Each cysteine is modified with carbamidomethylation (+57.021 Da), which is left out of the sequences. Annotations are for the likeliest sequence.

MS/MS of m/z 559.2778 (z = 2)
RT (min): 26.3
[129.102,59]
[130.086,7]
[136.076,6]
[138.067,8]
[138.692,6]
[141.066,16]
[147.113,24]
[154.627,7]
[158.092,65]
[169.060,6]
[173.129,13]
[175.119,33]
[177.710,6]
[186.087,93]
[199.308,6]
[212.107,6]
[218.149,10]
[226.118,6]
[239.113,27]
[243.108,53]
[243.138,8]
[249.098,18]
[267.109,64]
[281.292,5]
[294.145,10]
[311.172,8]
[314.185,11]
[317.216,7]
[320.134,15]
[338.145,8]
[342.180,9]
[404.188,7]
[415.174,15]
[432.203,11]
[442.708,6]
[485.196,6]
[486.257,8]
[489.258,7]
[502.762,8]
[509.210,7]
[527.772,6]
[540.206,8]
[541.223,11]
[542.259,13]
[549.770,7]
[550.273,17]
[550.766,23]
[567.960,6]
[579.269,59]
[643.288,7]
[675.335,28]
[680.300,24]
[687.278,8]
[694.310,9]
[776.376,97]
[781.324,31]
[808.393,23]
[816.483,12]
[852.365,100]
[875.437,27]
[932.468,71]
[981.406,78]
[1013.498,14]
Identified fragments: 147.113: y1, 218.149: y2, 317.216: y3, 675.335: y7, 776.376: y8, 875.437: y9, 932.468: y10, 186.087: b2, 243.108: b3, 342.180: b4, 129.102: y1-H2O, 130.086: y1-NH3, 486.257: y5-NH3, 169.060: b2-NH3, 541.223: b6-NH3, 158.092: a2, 550.273: p-H2O++, 550.766: p-NH3++
Top candidate: NAGVTDGGEVAK, confident, 99%
PTMs: none
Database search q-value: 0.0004
Specificity: one end was not made by the enzyme
Stretches of unproven order: N1-A2, D6-E9

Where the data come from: The origin of the sample is Cricetulus griseus. The sample: strain: CHO-K1 (monoclonal antibody producing); material: cells; medium: SFM-II; treatment: 37 °C (no shift). Protease for the digest: trypsin. Peptides were fragmented with HCD and the spectra were recorded on Orbitrap Eclipse.